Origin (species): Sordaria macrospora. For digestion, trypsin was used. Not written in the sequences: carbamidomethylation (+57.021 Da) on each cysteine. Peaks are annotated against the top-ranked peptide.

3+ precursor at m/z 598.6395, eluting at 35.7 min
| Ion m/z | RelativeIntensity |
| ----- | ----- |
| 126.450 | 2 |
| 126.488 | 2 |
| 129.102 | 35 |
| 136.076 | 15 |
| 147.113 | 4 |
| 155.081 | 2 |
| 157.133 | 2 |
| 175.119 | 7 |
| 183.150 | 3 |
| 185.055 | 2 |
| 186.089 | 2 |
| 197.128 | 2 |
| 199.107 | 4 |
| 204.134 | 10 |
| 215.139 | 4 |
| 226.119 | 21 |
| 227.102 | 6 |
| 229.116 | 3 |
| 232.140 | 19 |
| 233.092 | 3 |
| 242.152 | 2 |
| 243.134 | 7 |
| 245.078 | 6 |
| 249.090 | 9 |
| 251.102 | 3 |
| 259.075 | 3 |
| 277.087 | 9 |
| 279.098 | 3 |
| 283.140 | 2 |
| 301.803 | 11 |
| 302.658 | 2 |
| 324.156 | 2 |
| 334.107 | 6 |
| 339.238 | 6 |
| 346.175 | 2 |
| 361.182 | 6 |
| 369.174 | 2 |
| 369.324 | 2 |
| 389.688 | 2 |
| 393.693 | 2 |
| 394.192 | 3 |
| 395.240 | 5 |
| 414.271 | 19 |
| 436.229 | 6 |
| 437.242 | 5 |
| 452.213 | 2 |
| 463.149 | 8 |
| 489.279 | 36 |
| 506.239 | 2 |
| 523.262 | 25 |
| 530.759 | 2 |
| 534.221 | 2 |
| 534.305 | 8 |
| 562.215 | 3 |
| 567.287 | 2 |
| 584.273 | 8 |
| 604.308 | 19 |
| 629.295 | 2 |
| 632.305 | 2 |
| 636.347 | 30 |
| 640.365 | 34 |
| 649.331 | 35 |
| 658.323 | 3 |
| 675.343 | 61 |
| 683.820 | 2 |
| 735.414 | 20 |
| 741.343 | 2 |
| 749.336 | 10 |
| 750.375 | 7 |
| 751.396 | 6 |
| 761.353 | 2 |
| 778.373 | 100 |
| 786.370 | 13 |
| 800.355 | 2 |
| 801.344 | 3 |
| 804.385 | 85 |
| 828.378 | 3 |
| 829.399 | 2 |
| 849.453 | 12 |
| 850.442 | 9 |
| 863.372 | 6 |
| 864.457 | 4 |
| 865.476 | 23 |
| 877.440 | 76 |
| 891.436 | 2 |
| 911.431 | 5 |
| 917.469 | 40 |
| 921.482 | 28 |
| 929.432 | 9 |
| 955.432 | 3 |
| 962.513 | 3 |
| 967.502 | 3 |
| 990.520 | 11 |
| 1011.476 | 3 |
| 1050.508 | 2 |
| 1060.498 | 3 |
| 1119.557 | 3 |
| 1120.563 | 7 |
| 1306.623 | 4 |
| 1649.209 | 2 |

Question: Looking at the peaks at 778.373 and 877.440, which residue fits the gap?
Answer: That is a gap of 99.067, so it matches valine (V) (residue mass 99.068).

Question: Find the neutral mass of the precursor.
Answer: 1792.897 Da, obtained as 3 × (m/z − 1.00728).

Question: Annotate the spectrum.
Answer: 136.076 (Imm-Y), 175.119 (y1), 197.128 (TI-H2O internal), 215.139 (TI internal), 229.116 (ID internal), 232.140 (y2), 243.134 (IE internal), 245.078 (DE internal), 302.658 (y5^2), 361.182 (y3), 389.688 (b6^2), 393.693 (y7-H2O^2), 489.279 (y4), 534.305 (b4), 604.308 (y5), 632.305 (b5-NH3), 649.331 (b5), 658.323 (y6-NH3), 675.343 (y6), 750.375 (a6), 761.353 (b6-NH3), 778.373 (b6), 786.370 (y7-H2O), 804.385 (y7), 849.453 (a7), 877.440 (b7), 917.469 (y8), 990.520 (b8), 1119.557 (b9)

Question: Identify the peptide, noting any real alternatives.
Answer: RYTIDEVIEADKEGR
How sure: 0.99
Probably co-isolated: M[Oxidation]EGEVISGFGR, 2+, precursor 599.28. Ions: 277.087 (b2), 334.107 (b3), 436.229 (y4), 463.149 (b4), 523.262 (y5), 562.215 (b5), 636.347 (y6), 735.414 (y7), 864.457 (y8), 921.482 (y9)